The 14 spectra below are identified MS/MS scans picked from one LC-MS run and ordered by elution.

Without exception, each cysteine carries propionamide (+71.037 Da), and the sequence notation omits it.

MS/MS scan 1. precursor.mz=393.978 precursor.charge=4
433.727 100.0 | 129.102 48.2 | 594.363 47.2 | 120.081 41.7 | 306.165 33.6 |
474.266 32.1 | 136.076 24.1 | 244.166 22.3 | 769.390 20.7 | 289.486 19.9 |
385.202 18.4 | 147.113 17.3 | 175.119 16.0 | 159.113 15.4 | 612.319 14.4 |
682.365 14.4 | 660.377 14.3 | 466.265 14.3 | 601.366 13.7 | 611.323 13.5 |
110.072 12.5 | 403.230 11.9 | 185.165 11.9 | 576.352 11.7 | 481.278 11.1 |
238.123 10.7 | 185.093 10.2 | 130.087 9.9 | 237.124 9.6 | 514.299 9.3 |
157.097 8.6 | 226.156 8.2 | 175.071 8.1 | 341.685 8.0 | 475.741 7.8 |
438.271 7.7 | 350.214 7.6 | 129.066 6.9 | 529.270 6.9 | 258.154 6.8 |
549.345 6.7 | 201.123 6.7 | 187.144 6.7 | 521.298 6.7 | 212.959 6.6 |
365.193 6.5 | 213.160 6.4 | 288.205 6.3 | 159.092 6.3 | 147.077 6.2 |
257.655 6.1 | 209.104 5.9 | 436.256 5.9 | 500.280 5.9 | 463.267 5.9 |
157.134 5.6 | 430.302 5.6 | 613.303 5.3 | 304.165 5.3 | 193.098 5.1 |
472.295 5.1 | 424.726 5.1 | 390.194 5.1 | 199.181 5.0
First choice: KPPGTLLPSAHAVER 99%
Chemical formula: C70H117N21O20; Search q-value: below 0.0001
Matched peaks:
| m/z | ion |
|---|---|
| 110.07 | imm H |
| 157.10 | internal PS-CO |
| 175.12 | y1 |
| 185.09 | internal PS |
| 209.10 | internal AH |
| 226.16 | b2 |
| 289.49 | y8^3 |
| 304.17 | y2 |
| 306.17 | y5^2 |
| 341.69 | y6^2 |
| 385.20 | y7^2 |
| 403.23 | y3 |
| 424.73 | y8-H2O^2 |
| 433.73 | y8^2 |
| 463.27 | b5-H2O |
| 466.27 | internal PPGTL |
| 474.27 | y4 |
| 481.28 | b5 |
| 576.35 | b6-H2O |
| 594.36 | b6 |
| 611.32 | y5 |
| 682.37 | y6 |
| 769.39 | y7 |

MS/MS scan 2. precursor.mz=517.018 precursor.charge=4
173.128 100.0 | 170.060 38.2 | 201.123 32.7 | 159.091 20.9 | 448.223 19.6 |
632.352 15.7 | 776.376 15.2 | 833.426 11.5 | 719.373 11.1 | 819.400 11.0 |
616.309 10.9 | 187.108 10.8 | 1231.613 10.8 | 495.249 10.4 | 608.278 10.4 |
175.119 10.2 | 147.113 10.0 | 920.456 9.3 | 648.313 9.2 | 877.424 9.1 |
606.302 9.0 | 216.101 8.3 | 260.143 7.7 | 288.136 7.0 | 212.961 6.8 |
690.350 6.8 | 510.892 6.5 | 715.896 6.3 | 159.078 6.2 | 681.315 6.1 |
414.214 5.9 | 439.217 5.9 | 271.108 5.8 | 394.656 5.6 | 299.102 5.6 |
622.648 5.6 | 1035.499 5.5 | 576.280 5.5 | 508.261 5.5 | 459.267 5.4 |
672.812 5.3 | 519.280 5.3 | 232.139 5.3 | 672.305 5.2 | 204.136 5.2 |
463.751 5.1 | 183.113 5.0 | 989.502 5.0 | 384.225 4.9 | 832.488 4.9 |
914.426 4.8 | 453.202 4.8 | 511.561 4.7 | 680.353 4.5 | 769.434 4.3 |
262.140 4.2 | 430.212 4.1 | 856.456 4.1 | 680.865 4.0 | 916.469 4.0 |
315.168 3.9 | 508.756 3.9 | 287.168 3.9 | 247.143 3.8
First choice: SLAGVDYKPVSATGAEEKDK 99%
Chemical formula: C89H145N23O33; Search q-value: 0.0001
Matched peaks:
| m/z | ion |
|---|---|
| 147.11 | y1 |
| 159.08 | internal SA |
| 173.13 | a2 |
| 183.11 | b2-H2O |
| 187.11 | y3-NH3^2 |
| 201.12 | b2 |
| 260.14 | y4^2 |
| 262.14 | y2 |
| 430.21 | y8-H2O^2 |
| 439.22 | y8^2 |
| 508.26 | y14^3 |
| 519.28 | y4 |
| 616.31 | y12^2 |
| 648.31 | y5 |
| 680.35 | y13^2 |
| 776.38 | y7 |
| 819.40 | y15^2 |
| 877.42 | y8 |
| 989.50 | y19^2 |
| 1035.50 | y10 |
| 1231.61 | y12 |

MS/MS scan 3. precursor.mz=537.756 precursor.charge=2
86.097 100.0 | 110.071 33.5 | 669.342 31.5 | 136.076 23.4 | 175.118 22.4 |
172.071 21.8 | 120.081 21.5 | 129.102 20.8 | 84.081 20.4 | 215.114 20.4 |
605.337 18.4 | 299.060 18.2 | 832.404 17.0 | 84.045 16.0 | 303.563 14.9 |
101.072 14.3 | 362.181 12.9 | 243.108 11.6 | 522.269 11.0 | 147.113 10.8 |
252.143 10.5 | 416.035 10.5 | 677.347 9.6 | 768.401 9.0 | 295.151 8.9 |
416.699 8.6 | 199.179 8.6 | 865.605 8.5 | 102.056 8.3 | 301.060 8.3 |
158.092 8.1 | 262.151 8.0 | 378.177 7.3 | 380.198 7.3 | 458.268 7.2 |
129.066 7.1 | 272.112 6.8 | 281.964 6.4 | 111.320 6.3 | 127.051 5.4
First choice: GGGAYFM[Oxidation]ISR 99%
Chemical formula: C47H71N13O14S; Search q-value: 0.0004
Matched peaks:
| m/z | ion |
|---|---|
| 86.10 | imm L/I |
| 101.07 | internal GA-CO |
| 120.08 | imm F |
| 129.07 | internal GA |
| 136.08 | imm Y |
| 158.09 | y1-NH3 |
| 172.07 | b3 |
| 175.12 | y1 |
| 215.11 | a4 |
| 243.11 | b4 |
| 262.15 | y2 |
| 416.70 | y6^2 |
| 458.27 | y4-CH4SO |
| 522.27 | y4 |
| 605.34 | y5-CH4SO |
| 669.34 | y5 |
| 768.40 | y6-CH4SO |
| 832.40 | y6 |

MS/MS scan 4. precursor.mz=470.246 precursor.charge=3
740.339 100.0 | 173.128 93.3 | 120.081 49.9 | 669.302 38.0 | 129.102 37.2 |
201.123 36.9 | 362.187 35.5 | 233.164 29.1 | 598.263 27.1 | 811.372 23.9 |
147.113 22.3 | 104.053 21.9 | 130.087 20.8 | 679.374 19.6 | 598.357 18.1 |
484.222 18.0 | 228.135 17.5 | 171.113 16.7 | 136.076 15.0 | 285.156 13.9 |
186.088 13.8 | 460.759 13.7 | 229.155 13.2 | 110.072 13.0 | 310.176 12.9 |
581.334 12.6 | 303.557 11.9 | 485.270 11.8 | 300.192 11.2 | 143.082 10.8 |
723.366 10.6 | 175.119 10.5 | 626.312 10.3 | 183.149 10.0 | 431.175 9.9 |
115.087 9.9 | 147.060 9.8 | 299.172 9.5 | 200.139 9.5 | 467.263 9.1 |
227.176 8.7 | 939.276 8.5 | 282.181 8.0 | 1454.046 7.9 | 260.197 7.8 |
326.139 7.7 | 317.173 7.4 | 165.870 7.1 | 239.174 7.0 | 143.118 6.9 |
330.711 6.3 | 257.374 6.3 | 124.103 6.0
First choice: SLVANLAAANCYK 99%
Chemical formula: C61H101N17O19S; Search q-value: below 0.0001
Matched peaks:
| m/z | ion |
|---|---|
| 115.09 | internal AA-CO |
| 129.10 | y1-H2O |
| 130.09 | y1-NH3 |
| 136.08 | imm Y |
| 143.08 | internal AA |
| 143.12 | internal VA-CO |
| 147.11 | y1 |
| 171.11 | internal VA |
| 173.13 | a2 |
| 186.09 | internal AN |
| 200.14 | internal NL-CO |
| 201.12 | b2 |
| 228.14 | internal NL |
| 282.18 | b3-H2O |
| 285.16 | internal VAN |
| 299.17 | internal ANL |
| 300.19 | b3 |
| 310.18 | y2 |
| 467.26 | b5-H2O |
| 484.22 | y3 |
| 485.27 | b5 |
| 581.33 | b6-NH3 |
| 598.26 | y4 |
| 598.36 | b6 |
| 669.30 | y5 |
| 740.34 | y6 |
| 811.37 | y7 |

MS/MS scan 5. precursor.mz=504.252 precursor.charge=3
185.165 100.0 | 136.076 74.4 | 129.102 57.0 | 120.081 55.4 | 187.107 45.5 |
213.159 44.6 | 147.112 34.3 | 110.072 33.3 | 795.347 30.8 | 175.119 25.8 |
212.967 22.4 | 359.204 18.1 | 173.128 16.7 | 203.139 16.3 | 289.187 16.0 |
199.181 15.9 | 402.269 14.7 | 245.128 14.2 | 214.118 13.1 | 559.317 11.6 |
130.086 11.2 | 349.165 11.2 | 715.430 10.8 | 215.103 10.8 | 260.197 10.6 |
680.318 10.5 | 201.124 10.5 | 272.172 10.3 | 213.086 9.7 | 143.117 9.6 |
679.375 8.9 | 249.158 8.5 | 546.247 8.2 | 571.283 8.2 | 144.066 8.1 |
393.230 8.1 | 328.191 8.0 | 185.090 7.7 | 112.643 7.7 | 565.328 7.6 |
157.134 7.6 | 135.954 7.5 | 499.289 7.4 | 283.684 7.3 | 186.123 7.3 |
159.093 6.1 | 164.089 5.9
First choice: LVDVEEM[Oxidation]NYLAAK 99%
Chemical formula: C66H107N15O23S; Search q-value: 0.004
Matched peaks:
| m/z | ion |
|---|---|
| 129.10 | y1-H2O |
| 130.09 | y1-NH3 |
| 136.08 | imm Y |
| 147.11 | y1 |
| 185.17 | a2 |
| 201.12 | y2-NH3 |
| 213.16 | b2 |
| 289.19 | y3 |
| 402.27 | y4 |
| 565.33 | y5 |
| 679.38 | y6 |

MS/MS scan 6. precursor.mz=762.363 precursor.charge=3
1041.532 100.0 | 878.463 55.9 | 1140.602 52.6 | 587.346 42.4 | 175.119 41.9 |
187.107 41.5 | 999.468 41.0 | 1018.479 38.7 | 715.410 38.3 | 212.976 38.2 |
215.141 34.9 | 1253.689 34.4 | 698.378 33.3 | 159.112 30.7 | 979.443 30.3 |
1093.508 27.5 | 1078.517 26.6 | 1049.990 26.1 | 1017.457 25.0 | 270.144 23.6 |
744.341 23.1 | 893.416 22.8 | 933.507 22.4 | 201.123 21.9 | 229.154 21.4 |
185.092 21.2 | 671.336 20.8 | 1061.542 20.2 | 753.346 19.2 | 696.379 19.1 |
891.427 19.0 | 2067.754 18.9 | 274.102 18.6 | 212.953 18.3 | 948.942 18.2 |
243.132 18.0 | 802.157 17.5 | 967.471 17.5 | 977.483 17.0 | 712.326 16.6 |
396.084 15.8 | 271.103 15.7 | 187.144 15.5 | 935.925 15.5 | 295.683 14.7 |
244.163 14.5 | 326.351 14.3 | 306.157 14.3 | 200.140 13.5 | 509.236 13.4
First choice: VSTTDDM[Oxidation]EHLVYYQTTRPL 99%
Chemical formula: C99H153N25O35S; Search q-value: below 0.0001
Matched peaks:
| m/z | ion |
|---|---|
| 159.11 | a2 |
| 187.11 | b2 |
| 229.15 | y2 |
| 270.14 | b3-H2O |
| 587.35 | y5 |
| 698.38 | y6-NH3 |
| 715.41 | y6 |
| 878.46 | y7 |
| 891.43 | y14^2 |
| 948.94 | y15^2 |
| 967.47 | y16-CH4SO^2 |
| 999.47 | y16^2 |
| 1041.53 | y8 |
| 1049.99 | y17^2 |
| 1093.51 | y18^2 |
| 1140.60 | y9 |
| 1253.69 | y10 |

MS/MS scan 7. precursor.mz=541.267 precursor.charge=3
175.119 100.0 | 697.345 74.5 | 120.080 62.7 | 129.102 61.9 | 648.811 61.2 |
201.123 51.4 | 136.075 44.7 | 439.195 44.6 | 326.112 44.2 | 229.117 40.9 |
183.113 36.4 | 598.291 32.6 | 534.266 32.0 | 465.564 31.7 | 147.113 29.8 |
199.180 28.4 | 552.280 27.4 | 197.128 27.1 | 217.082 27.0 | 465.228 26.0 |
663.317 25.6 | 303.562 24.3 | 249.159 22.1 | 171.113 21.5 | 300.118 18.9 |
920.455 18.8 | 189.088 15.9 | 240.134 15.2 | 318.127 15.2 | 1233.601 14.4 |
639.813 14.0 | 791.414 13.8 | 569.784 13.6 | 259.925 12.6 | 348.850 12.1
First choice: LDPTGAFEKEMIDR 99%
Chemical formula: C70H112N18O24S; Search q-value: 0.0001
Matched peaks:
| m/z | ion |
|---|---|
| 120.08 | imm F |
| 175.12 | y1 |
| 201.12 | a2 |
| 229.12 | b2 |
| 465.23 | y12^3 |
| 465.56 | y12^3+i |
| 534.27 | y4 |
| 569.78 | y9^2 |
| 598.29 | y10^2 |
| 639.81 | y11-H2O^2 |
| 648.81 | y11^2 |
| 663.32 | y5 |
| 697.35 | y12^2 |
| 791.41 | y6 |
| 920.46 | y7 |

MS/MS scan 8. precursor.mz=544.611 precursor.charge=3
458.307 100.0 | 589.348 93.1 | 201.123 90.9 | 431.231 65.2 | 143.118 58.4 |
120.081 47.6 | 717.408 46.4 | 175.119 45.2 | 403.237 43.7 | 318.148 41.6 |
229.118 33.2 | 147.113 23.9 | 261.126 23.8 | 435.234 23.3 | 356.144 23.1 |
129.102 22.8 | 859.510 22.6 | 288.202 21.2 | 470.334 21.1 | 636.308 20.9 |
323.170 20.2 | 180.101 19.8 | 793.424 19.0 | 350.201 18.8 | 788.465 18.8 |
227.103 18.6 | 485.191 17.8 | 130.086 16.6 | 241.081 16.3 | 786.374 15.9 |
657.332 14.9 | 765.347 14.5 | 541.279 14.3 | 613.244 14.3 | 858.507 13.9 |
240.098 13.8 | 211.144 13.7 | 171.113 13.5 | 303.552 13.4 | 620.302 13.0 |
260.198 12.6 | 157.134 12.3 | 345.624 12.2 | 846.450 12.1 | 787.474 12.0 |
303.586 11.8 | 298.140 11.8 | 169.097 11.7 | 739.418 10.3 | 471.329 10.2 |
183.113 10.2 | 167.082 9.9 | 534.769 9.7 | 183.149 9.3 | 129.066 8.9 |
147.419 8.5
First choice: IM[Oxidation]GIPEEEQMGLLR 99%
Chemical formula: C69H118N18O23S2; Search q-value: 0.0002
Matched peaks:
| m/z | ion |
|---|---|
| 175.12 | y1 |
| 261.13 | b2 |
| 288.20 | y2 |
| 318.15 | b3 |
| 356.14 | internal PEE |
| 403.24 | a4 |
| 431.23 | b4 |
| 458.31 | y4 |
| 485.19 | internal PEEE |
| 589.35 | y5 |
| 613.24 | internal PEEEQ |
| 657.33 | b6 |
| 717.41 | y6 |
| 786.37 | b7 |
| 846.45 | y7 |

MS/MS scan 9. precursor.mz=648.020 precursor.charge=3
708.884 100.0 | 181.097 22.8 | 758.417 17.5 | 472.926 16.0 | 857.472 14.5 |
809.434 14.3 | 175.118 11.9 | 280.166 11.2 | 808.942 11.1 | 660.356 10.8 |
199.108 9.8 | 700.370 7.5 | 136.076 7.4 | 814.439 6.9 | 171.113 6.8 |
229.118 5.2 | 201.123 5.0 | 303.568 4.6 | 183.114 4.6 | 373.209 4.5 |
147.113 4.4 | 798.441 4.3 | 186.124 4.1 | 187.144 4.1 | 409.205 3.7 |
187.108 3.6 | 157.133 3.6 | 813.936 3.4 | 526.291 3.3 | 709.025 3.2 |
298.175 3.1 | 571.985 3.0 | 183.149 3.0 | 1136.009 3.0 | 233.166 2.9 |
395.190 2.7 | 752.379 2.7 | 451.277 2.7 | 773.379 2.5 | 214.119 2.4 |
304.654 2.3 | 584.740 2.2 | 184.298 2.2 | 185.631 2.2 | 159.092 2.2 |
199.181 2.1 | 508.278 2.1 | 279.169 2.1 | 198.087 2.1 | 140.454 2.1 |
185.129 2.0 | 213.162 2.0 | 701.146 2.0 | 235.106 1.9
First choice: LDPTVPPLPFREEIYR 90%
Chemical formula: C91H140N22O25; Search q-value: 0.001
Matched peaks:
| m/z | ion |
|---|---|
| 136.08 | imm Y |
| 171.11 | internal PT-CO |
| 175.12 | y1 |
| 181.10 | internal PT-H2O |
| 199.11 | internal PT |
| 201.12 | a2 |
| 229.12 | b2 |
| 298.18 | a3 |
| 409.21 | b4-H2O |
| 508.28 | b5-H2O |
| 526.29 | b5 |
| 571.99 | y14^3 |
| 660.36 | y10^2 |
| 700.37 | y11-NH3^2 |
| 708.88 | y11^2 |
| 758.42 | y12^2 |
| 808.94 | y13^2 |
| 857.47 | y14^2 |

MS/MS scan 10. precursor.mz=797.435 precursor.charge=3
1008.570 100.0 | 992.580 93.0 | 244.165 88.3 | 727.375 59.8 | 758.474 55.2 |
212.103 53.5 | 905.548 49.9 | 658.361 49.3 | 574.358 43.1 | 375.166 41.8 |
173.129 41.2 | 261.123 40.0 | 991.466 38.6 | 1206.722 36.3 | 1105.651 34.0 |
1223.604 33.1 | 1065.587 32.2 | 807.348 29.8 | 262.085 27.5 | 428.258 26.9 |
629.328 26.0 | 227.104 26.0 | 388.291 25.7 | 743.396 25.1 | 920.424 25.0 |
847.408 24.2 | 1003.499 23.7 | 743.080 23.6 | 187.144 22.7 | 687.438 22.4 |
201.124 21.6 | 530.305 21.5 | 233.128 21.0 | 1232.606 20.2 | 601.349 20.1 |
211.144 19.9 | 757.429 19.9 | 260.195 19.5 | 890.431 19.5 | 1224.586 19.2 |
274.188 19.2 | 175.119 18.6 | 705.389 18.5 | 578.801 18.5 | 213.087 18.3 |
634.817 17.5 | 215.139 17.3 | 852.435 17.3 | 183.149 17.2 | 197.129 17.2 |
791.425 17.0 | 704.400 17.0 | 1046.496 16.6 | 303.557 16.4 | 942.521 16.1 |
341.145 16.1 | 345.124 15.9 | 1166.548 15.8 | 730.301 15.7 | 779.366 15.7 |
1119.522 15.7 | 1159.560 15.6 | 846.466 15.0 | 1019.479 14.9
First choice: YPNPEEGKGVLTLSFALADKIK 99%
Chemical formula: C110H176N26O33; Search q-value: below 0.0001
Matched peaks:
| m/z | ion |
|---|---|
| 233.13 | a2 |
| 260.20 | y2 |
| 261.12 | b2 |
| 341.15 | internal NPE |
| 375.17 | b3 |
| 388.29 | y3 |
| 574.36 | y5 |
| 634.82 | b12-NH3^2 |
| 687.44 | y6 |
| 730.30 | b6 |
| 743.08 | y21^3 |
| 743.40 | b14^2 |
| 758.47 | y7 |
| 791.43 | precursor-H2O^3 |
| 852.44 | b16^2 |
| 905.55 | y8 |
| 992.58 | y9 |
| 1008.57 | y19^2 |
| 1065.59 | y20^2 |
| 1105.65 | y10 |
| 1206.72 | y11 |

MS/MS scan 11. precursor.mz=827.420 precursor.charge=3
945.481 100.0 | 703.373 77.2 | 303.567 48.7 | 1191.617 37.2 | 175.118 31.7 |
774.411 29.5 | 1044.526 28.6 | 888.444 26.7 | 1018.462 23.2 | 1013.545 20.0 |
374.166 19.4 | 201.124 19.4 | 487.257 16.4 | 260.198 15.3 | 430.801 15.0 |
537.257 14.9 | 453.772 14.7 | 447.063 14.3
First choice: SSQALTFEPSAGIFVGNAGATGLER 90%
Chemical formula: C108H170N30O37; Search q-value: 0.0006
Matched peaks:
| m/z | ion |
|---|---|
| 175.12 | y1 |
| 374.17 | b4 |
| 487.26 | b5 |
| 703.37 | y7 |
| 774.41 | y8 |
| 888.44 | y9 |
| 945.48 | y10 |
| 1044.53 | y11 |
| 1191.62 | y12 |

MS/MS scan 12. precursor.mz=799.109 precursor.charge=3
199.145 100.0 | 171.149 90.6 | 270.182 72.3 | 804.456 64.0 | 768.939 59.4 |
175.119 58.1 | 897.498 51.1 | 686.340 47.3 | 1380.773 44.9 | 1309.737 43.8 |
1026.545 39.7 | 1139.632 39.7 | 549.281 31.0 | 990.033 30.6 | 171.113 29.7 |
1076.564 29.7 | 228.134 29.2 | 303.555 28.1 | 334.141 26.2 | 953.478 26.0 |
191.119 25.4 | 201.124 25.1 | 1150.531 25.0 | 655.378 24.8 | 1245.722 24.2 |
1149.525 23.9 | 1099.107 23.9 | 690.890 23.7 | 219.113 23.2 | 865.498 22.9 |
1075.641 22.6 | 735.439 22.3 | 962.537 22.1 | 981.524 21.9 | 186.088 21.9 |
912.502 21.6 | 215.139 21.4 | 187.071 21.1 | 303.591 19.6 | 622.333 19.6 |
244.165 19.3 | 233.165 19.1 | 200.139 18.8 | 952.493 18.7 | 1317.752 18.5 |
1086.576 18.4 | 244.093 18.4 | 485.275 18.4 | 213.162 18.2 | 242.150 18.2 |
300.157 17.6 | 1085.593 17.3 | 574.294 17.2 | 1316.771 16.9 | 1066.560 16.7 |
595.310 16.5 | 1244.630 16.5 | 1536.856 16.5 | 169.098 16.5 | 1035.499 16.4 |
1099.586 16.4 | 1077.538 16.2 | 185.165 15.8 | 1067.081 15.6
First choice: VVAFGQWAGVAGIINILHGM[Oxidation]GLR 99%
Chemical formula: C110H175N31O27S; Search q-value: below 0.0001
Matched peaks:
| m/z | ion |
|---|---|
| 171.11 | internal VA |
| 171.15 | a2 |
| 175.12 | y1 |
| 186.09 | internal GQ |
| 191.12 | internal AF-CO |
| 199.15 | b2 |
| 200.14 | internal IN-CO |
| 219.11 | internal AF |
| 228.13 | internal IN |
| 242.15 | internal AGI |
| 270.18 | b3 |
| 549.28 | y5 |
| 655.38 | y12^2 |
| 686.34 | y6 |
| 690.89 | y13^2 |
| 768.94 | y15^2 |
| 804.46 | y16^2 |
| 865.50 | y17-CH4SO^2 |
| 897.50 | y17^2 |
| 912.50 | y8 |
| 981.52 | y19-NH3^2 |
| 990.03 | y19^2 |
| 1026.55 | y9 |
| 1075.64 | y10-CH4SO |
| 1086.58 | b11 |
| 1099.11 | y21^2 |
| 1139.63 | y10 |
| 1309.74 | y12 |
| 1316.77 | y13-CH4SO |
| 1380.77 | y13 |
| 1536.86 | y15 |

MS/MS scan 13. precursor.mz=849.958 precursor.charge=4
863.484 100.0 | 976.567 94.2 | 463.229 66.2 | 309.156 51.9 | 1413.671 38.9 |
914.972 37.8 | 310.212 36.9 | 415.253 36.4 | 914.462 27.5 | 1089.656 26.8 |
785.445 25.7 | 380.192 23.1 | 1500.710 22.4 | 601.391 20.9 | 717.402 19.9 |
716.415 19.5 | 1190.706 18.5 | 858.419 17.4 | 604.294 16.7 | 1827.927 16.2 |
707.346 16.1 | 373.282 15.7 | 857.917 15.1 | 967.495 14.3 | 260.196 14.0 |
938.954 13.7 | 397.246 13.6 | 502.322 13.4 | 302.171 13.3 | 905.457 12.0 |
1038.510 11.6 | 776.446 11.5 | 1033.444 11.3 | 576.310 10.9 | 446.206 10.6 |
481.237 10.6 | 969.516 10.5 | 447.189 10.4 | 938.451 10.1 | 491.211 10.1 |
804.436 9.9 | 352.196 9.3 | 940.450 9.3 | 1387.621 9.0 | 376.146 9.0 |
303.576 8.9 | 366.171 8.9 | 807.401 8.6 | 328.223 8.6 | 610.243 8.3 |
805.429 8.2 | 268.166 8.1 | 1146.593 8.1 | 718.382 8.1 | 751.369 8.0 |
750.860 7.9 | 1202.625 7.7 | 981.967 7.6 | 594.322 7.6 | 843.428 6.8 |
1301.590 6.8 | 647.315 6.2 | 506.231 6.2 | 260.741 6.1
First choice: LTISPDYAYGATGHPGIIPPNATLIFDVELLK 90%
Chemical formula: C159H246N36O46; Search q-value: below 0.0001
Matched peaks:
| m/z | ion |
|---|---|
| 260.20 | y2 |
| 268.17 | internal PGI |
| 302.17 | internal TIS |
| 309.16 | internal PPN |
| 310.21 | b3-H2O |
| 328.22 | b3 |
| 373.28 | y3 |
| 376.15 | internal PDY |
| 380.19 | internal PPNA |
| 397.25 | b4-H2O |
| 415.25 | b4 |
| 447.19 | internal PDYA |
| 481.24 | internal PPNAT |
| 491.21 | internal FDVE |
| 502.32 | y4 |
| 594.32 | internal PPNATL |
| 601.39 | y5 |
| 716.42 | y6 |
| 776.45 | y14-H2O^2 |
| 785.45 | y14^2 |
| 843.43 | b8-H2O |
| 857.92 | b17^2 |
| 858.42 | b17^2+i |
| 863.48 | y7 |
| 905.46 | b18-H2O^2 |
| 914.46 | b18^2 |
| 914.97 | b18^2+i |
| 976.57 | y8 |
| 1089.66 | y9 |
| 1190.71 | y10 |
| 1202.63 | b24-NH3^2 |
| 1827.93 | b18 |

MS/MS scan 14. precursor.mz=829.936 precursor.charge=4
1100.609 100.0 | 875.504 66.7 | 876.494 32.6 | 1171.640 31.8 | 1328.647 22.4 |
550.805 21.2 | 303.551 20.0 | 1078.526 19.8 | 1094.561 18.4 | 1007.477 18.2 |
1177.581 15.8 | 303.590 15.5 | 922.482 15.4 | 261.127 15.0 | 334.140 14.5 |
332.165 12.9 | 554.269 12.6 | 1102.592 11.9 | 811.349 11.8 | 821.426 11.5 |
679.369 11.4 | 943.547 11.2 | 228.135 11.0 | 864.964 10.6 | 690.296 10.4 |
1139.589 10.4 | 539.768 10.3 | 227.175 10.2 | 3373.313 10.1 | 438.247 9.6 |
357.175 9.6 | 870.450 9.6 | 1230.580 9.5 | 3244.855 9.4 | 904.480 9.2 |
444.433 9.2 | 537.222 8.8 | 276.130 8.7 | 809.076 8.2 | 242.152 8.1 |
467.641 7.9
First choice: DAFQEVFGLAVVLGEAGQSNIAPQPVGYAAGLK 90%
Chemical formula: C151H234N38O46; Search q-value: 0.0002
Matched peaks:
| m/z | ion |
|---|---|
| 228.14 | internal NI |
| 276.13 | internal FQ |
| 334.14 | b3 |
| 357.18 | internal QEV |
| 438.25 | y9^2 |
| 550.81 | y11^2 |
| 679.37 | y7 |
| 690.30 | b6 |
| 875.50 | y9 |
| 1007.48 | b9 |
| 1078.53 | b10 |
| 1100.61 | y11 |
| 1171.64 | y12 |
| 1177.58 | b11 |

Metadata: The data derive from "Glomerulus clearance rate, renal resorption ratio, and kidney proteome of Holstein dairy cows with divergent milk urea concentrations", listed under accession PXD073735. The sample was sourced from Bos taurus. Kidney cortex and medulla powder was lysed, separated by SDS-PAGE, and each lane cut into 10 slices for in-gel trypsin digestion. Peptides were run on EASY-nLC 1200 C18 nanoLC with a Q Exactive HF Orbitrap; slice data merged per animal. Peptides were produced with trypsin as the protease. What were the spectra measured on? Q Exactive HF.